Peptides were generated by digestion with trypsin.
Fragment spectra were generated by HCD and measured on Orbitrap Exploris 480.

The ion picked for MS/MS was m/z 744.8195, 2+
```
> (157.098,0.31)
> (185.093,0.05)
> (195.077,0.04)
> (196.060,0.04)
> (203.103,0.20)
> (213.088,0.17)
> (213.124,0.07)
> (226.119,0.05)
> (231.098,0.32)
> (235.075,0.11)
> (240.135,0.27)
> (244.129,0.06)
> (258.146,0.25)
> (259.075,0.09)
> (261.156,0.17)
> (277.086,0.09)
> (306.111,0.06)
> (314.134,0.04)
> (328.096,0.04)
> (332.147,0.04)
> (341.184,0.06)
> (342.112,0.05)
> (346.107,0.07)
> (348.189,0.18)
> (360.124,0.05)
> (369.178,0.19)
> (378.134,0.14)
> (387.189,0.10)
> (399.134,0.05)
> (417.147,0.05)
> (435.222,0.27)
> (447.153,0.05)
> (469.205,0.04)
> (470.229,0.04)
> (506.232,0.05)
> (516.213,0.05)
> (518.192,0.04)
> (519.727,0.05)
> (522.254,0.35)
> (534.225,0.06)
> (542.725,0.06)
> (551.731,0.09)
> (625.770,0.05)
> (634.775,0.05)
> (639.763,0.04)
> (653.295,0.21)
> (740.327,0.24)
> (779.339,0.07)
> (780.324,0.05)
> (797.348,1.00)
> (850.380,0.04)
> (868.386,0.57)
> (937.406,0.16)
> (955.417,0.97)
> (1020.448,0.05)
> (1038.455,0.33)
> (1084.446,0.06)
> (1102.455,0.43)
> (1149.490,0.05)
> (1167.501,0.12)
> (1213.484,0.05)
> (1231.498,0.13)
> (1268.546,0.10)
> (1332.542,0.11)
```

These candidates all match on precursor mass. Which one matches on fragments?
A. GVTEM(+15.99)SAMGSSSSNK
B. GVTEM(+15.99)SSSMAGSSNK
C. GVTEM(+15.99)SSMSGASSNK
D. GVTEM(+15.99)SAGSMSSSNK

Choose D, GVTEM(+15.99)SAGSMSSSNK. Matched b and y ions per candidate: 15 for A, 13 for B, 13 for C and 17 for D.

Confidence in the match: 0.99
Assigned peaks:
157.10	b(2)
203.10	TE-CO internal
213.09	TE-H2O internal
231.10	TE internal
235.08	M(+15.99)S internal
240.14	b(3)-H2O
244.13	y(2)-NH3
258.15	b(3)
259.08	EM(+15.99)-H2O internal
261.16	y(2)
277.09	EM(+15.99) internal
306.11	M(+15.99)SA internal
348.19	y(3)
360.12	TEM(+15.99)-H2O internal
369.18	b(4)-H2O
378.13	TEM(+15.99) internal
387.19	b(4)
435.22	y(4)
469.21	y(10)-H2O 2+
470.23	b(5)-CH4SO
506.23	a(5)
516.21	b(5)-H2O
519.73	y(11)-CH4SO 2+
522.25	y(5)
534.23	b(5)
542.73	y(11)-H2O 2+
551.73	y(11) 2+
653.30	y(6)
740.33	y(7)
779.34	y(8)-H2O
780.32	y(8)-NH3
797.35	y(8)
850.38	y(9)-H2O
868.39	y(9)
937.41	y(10)-H2O
955.42	y(10)
1038.46	y(11)-CH4SO
1084.45	y(11)-H2O
1102.46	y(11)
1167.50	y(12)-CH4SO
1213.48	y(12)-H2O
1231.50	y(12)
1268.55	y(13)-CH4SO
1332.54	y(13)